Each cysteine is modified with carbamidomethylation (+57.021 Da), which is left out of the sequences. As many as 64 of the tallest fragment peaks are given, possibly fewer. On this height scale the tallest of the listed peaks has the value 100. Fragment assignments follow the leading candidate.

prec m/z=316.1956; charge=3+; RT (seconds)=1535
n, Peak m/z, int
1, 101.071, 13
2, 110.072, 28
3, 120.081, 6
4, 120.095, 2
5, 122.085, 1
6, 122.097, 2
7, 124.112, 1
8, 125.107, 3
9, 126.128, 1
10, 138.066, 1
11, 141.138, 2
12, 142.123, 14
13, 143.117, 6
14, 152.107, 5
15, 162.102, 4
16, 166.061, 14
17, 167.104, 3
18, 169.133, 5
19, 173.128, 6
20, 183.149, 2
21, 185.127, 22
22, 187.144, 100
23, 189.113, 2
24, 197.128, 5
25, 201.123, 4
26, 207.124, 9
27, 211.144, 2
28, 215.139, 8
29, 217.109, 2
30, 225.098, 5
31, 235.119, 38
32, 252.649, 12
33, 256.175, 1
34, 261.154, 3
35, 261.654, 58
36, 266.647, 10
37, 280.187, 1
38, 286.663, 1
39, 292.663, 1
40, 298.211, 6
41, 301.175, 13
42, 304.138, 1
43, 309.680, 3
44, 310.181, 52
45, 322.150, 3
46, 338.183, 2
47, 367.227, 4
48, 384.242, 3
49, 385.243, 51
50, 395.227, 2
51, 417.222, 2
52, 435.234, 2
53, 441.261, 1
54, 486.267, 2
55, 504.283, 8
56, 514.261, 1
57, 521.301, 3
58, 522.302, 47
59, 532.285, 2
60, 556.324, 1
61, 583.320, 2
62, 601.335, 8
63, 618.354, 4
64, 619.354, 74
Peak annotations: 185.127 y1 +R[Label:13C(6)15N(4)], 298.211 y2 +I, 385.243 y3 +S, 522.302 y4 +H, 261.654 y4 2+, 619.354 y5 +P, 310.181 y5 2+, 207.124 y5 3+, 215.139 b2 +LT, 252.649 y4-H2O 2+, 301.175 y5-H2O 2+, 197.128 b2-H2O, 187.144 a2, 173.128 int. SI-CO, 183.149 int. LP-CO, 201.123 int. SI, 211.144 int. LP, 225.098 int. HS, 235.119 int. PH, 304.138 int. PHS-H2O, 322.150 int. PHS, 338.183 int. HSI, 435.234 int. LPHS, 110.072 imm(H)
Candidate: LTLPHSIR[Label:13C(6)15N(4)]
Confidence: near certain, 99%
Could also be: none found
Formula: C36[13C]6H73N9[15N]4O11; Theoretical neutral mass: 945.5635 Da; Intensity explained: 78%; Protein match: Ribosomal L1 domain-containing protein 1 (RSL1D1, O76021); Protein positions: 82-89

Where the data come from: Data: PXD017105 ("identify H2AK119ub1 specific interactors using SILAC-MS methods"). The sample analysed here came from Homo sapiens. The sample: strain: HEK293T; material: nuclear extract pull-down; extract: mononucleosome pull-down, in-gel digest; bait: H2AK119ub1 mononucleosome and unmodified H2A mononucleosome mixed. Cleavage enzyme: trypsin. Acquisition details: instrument Q Exactive, fragmentation HCD.